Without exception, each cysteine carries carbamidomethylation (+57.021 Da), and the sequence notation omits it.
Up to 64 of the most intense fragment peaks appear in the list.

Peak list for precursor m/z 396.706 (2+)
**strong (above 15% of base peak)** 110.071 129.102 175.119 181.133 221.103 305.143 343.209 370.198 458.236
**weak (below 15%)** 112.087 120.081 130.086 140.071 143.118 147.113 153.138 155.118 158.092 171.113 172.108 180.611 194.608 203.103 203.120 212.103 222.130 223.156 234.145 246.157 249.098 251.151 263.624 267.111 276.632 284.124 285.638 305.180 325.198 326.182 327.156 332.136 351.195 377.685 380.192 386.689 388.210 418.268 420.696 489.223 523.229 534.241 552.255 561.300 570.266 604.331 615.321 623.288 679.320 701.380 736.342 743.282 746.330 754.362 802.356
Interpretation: LGVNM(ox)SR - probable, 90%
Chemical formula: C31H57N11O11S
Matched intensity: 14%
Backbone bonds with an ion: 4 of 6
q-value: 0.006
Protein: Large ribosomal subunit protein bL17 (rplQ, A0A857DG31)
Neutral mass: 791.397 Da
Fragment matches:
m/z 112.087: imm. R-NH3
m/z 143.118: a2
m/z 158.092: y1-NH3
m/z 171.113: b2
m/z 175.119: y1
m/z 523.229: y4
m/z 615.321: y6-CH4SO
m/z 679.320: y6

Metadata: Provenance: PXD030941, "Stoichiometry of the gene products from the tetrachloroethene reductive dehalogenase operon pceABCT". The origin of the sample is Dehalobacter restrictus. Digestion: trypsin. Setup: Orbitrap Exploris 480, HCD.